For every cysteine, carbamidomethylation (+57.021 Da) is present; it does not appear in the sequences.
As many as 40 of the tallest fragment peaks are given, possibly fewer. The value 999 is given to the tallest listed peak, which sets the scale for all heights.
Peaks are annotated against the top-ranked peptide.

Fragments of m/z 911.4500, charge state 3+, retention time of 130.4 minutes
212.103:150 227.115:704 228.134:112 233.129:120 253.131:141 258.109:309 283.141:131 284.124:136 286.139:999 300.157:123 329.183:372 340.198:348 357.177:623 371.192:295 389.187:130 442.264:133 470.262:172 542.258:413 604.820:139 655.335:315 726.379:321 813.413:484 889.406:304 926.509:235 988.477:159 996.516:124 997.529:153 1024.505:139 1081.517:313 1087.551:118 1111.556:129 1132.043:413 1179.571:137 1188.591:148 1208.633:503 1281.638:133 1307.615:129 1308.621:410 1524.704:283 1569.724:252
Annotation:
y2 227.12
y3 340.20
y5 542.26
y6 655.34
y7 726.38
y8 813.41
y9 926.51
y10 997.53
y12 1208.63
y12++ 604.82
y15 1569.72
y19++ 988.48
y21++ 1081.52
y22++ 1132.04
y23++ 1188.59
b3 286.14
b4 357.18
b5 470.26
b15 1524.70
y23-H2O++ 1179.57
y26-NH3++ 1308.62
a4 329.18
a5 442.26
internal PN 212.10
internal ADA 258.11
internal PNA 283.14
internal DAL 300.16
internal ADAL 371.19
Top hit: VADALTN(deam)AVAHVDDMPNALSALSDLHA
Match probability: 99%
PTMs: deamidation on N7
Precursor error: +5.8 ppm
Cleavages seen: 15 of 26
Protein match: Hemoglobin subunit alpha (HBA1, P69905)
Observed mass: 2731.328 Da
Residues the ladder does not order: V1-D3, N7-A8, V9-V12, D13-M15, P16-N17, S23-D24, H26-A27

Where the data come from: The sample was obtained from Homo sapiens. Cultured erythroid cells from cord blood progenitors sampled over days of differentiation; protein digestion with strong cation exchange fractionation into 4 fractions; LC-MS/MS on Q Exactive, label-free quantification. Recorded for this sample: material: cord blood-derived erythroid cells; fraction: SCX fraction 2; method: Q Exactive, label-free. Fragmentation used: HCD.